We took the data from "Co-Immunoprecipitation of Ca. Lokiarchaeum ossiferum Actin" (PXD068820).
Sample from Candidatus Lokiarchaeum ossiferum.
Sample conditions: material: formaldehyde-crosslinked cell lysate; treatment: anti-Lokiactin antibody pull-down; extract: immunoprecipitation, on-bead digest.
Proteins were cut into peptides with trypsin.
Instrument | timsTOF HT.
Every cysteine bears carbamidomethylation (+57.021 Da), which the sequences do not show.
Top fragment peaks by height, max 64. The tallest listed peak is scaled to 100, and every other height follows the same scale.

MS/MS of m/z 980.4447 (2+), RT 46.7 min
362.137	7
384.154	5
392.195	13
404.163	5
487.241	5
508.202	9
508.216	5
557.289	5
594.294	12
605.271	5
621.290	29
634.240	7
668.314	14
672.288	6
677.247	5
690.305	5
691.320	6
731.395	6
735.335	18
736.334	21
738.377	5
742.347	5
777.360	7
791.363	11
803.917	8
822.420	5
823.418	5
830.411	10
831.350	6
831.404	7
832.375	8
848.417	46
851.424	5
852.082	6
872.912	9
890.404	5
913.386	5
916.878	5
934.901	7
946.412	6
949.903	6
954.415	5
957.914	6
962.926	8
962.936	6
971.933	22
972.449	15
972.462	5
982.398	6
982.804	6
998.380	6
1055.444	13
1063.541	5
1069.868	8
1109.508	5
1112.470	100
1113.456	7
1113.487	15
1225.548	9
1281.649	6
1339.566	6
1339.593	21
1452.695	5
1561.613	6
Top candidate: DTYQLNIGGNTDFENMK - strong, 90%
Modified residues: none
Monoisotopic mass: 1958.8680 Da
Explained intensity: 49%
Backbone bonds with an ion: 7 of 16
From protein: Myo-inositol-1-phosphate synthase GAPDH-like domain-containing protein (NEF87_002820, A0ABY6HSZ8)
Protein's organism: Candidatus Lokiarchaeum
Order taken from the database: D1-Q4, G9-D12, F13-E14, N15-K17
Assigned peaks: [(1112.470, "y10"), (848.417, "b7"), (621.290, "b5"), (971.933, "parent-NH3++"), (1339.593, "y12"), (735.335, "b6"), (668.314, "y5"), (392.195, "y3"), (1055.444, "y9"), (830.411, "b7-H2O"), (508.202, "b4"), (1225.548, "y11"), (362.137, "b3-H2O"), (831.404, "b7-NH3"), (1452.695, "y13")]